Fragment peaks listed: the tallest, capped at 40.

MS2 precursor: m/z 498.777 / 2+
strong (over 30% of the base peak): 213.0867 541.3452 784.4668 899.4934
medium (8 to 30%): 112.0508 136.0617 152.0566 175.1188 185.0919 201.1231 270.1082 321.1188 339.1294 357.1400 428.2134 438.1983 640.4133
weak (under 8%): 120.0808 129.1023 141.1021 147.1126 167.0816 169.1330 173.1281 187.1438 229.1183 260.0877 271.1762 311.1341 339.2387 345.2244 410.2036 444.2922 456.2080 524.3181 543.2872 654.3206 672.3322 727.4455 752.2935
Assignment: PDGSVPVGLR - 99%
Formula: C43H73N13O14 | Explained intensity: 75% | Protein match: Leiomodin-1 (LMOD1, P29536) | Residues: 41-50 | Observed mass: 995.539 Da | Stretches of unproven order: G8-L9
Explained peaks: 175.1188 = y1; 185.0919 = a2; 213.0867 = b2; 260.0877 = int. DGS; 270.1082 = b3; 271.1762 = y5 2+; 339.1294 = b4-H2O; 345.2244 = y3; 357.1400 = b4; 428.2134 = a5; 438.1983 = b5-H2O; 444.2922 = y4; 456.2080 = b5; 524.3181 = y5-NH3; 541.3452 = y5; 640.4133 = y6; 727.4455 = y7; 784.4668 = y8; 899.4934 = y9

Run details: This sample is of Homo sapiens origin. Sample conditions: method: Q Exactive. Precursors were fragmented using HCD.